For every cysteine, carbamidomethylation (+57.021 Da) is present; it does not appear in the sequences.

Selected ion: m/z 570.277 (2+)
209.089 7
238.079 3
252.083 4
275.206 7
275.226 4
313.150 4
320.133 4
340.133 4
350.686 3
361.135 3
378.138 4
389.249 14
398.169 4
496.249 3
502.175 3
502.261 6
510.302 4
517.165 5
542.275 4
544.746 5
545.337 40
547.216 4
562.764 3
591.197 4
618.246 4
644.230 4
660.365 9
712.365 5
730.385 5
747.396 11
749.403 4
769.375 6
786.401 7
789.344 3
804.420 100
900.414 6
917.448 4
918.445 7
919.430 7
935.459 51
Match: GFMGSDGVNKK (confidence 99%)
Precursor neutral mass: 1138.539 Da
Order taken from the database: G1-F2, G7-V8
Peak labels:
  275.206 y2
  389.249 y3
  545.337 y5
  660.365 y6
  747.396 y7
  804.420 y8
  935.459 y9
  786.401 y8-H2O
  917.448 y9-H2O

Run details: Enzymatic digestion was performed using trypsin. The peptides were measured on timsTOF Pro.